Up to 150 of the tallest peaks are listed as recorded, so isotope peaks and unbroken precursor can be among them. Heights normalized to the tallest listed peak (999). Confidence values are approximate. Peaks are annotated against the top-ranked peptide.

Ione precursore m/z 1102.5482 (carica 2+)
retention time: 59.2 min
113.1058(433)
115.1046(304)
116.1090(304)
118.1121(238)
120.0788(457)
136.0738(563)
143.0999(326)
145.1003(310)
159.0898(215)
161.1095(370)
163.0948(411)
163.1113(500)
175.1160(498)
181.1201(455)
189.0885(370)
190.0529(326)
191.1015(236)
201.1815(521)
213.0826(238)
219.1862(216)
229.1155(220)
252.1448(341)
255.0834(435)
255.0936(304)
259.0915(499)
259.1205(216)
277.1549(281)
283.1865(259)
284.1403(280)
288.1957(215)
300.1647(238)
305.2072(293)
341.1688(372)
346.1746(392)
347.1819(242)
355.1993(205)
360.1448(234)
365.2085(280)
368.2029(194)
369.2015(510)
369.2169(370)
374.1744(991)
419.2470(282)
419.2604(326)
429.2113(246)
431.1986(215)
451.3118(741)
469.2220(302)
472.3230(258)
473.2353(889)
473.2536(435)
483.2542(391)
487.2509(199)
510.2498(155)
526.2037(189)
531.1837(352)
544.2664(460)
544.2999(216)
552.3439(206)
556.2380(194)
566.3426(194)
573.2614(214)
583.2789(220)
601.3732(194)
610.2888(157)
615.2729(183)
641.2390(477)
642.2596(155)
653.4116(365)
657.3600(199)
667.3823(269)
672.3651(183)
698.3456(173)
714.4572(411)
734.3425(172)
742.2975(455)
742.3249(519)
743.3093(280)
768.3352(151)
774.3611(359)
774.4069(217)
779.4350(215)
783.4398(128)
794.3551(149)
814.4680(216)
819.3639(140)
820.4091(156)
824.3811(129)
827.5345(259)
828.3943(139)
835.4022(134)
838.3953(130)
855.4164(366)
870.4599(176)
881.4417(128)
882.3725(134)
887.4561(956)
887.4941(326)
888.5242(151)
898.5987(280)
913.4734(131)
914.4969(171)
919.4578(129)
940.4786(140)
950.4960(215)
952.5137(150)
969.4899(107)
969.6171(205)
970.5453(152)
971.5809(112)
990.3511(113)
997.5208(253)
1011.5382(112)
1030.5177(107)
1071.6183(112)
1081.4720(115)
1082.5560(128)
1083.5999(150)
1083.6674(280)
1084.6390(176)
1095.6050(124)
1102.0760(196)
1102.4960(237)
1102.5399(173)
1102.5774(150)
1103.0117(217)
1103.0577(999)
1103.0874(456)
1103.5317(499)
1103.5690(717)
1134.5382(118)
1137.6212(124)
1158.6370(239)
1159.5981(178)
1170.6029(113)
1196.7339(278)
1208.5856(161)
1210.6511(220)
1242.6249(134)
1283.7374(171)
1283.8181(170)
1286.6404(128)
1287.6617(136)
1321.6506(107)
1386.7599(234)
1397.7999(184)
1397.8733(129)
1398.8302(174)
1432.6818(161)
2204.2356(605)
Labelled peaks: y1 = 175.1160 | reporter ion = 113.1058 | y6 = 714.4572 | b4-H2O = 531.1837 | b1 = 190.0529 | reporter ion = 115.1046 | reporter ion = 116.1090 | y10 = 1083.6674 | y11 = 1196.7339 | y7 = 827.5345 | y4 = 472.3230 | reporter ion = 118.1121 | y9 = 969.6171 | y5 = 601.3732 | y13 = 1397.7999 | precursor 2+ = 1102.5399 | b8-H2O = 990.3511
Suggested sequence: [Acetyl]-M[Oxidation]ETEEENSLNAALIEAILR [90%]
Modifications: acetylation on the N-terminus and oxidation on M1; Calculated monoisotopic mass: 2203.0678 Da; Mass error: +6.4 ppm; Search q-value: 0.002; Observed mass: 2203.082 Da

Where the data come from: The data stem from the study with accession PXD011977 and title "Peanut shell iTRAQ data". Organism(s): Arachis hypogaea. Experimental condition: run type: fraction series; material: shell; extract: high-pH reversed-phase peptide fraction; itraq channels: mixed treatment conditions. Proteolysis: trypsin. The spectra were recorded on TripleTOF 5600.